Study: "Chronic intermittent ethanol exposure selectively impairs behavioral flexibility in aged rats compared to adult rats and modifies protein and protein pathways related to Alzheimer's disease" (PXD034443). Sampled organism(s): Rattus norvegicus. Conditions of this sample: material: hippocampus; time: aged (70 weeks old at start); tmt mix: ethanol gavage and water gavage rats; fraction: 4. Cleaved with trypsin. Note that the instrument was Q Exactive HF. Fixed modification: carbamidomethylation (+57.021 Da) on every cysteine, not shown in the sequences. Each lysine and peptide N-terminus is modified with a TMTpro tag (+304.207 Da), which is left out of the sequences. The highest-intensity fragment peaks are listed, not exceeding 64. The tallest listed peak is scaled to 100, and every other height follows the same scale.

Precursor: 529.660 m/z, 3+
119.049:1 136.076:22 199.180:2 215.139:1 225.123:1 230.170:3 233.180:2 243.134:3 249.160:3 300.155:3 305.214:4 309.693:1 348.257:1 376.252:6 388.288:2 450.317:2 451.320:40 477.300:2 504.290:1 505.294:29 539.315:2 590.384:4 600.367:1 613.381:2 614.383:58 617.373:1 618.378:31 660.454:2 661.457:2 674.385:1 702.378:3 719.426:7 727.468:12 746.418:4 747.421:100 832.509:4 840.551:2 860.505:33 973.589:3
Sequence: AEIELLYK, confident, 99%
Mods: only the fixed ones | Elemental formula: C62[13C]14H125N11[15N]4O20 | Share of listed intensity explained: 90% | Backbone bonds with an ion: 7 of 7 | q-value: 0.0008 | Taxon: Rattus norvegicus
Annotated peaks:
451.320  y(1)
614.383  y(2)
727.468  y(3)
840.551  y(4)
376.252  b(1)
505.294  b(2)
618.378  b(3)
747.421  b(4)
860.505  b(5)
973.589  b(6)
600.367  b(3)-H2O
348.257  a(1)
477.300  a(2)
590.384  a(3)
719.426  a(4)
832.509  a(5)
215.139  internal EI-CO
225.123  internal EI-H2O
243.134  internal EI
136.076  immonium Y
305.214  cleaved tag